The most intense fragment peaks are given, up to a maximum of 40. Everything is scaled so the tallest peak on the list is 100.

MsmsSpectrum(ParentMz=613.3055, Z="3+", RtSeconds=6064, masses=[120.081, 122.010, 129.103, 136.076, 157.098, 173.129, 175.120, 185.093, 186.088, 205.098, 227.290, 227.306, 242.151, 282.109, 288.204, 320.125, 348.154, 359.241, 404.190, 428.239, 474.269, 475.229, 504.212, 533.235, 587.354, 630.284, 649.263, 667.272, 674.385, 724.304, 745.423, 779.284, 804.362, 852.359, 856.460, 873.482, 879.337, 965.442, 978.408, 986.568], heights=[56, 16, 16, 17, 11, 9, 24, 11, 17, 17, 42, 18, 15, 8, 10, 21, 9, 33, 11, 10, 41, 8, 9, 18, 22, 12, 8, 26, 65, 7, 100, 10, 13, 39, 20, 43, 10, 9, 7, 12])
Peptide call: FGDPSYGQLQASLDALR [confident, 99%]
Modifications: none; Molecular formula: C81H124N22O27; Calculated monoisotopic mass: 1836.9006 Da; Intensity explained: 79%; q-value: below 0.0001; Residues whose order the peaks leave open: F1-G2, P4-S5
Marked peaks:
* 120.081 = imm. F
* 136.076 = imm. Y
* 157.098 = int(PS-CO)
* 175.120 = y1
* 185.093 = int(PS)
* 186.088 = int(GQ)
* 205.098 = b2
* 242.151 = int(QL)
* 288.204 = y2
* 320.125 = b3
* 348.154 = int(PSY)
* 359.241 = y3
* 428.239 = y8-H2O++
* 474.269 = y4
* 504.212 = b5
* 533.235 = int(PSYGQ)
* 587.354 = y5
* 649.263 = b6-H2O
* 667.272 = b6
* 674.385 = y6
* 724.304 = b7
* 745.423 = y7
* 852.359 = b8
* 856.460 = y8-NH3
* 873.482 = y8
* 965.442 = b9
* 986.568 = y9

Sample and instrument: The sample was taken from Arabidopsis thaliana. The sample: strain: Col-0; material: seedlings, 7-day-old; extract: streptavidin pull-down of biotinylated proteins, on-bead trypsin digest. The peptides result from digestion with trypsin. Peptides were fragmented with HCD and the spectra were recorded on Orbitrap Exploris 480.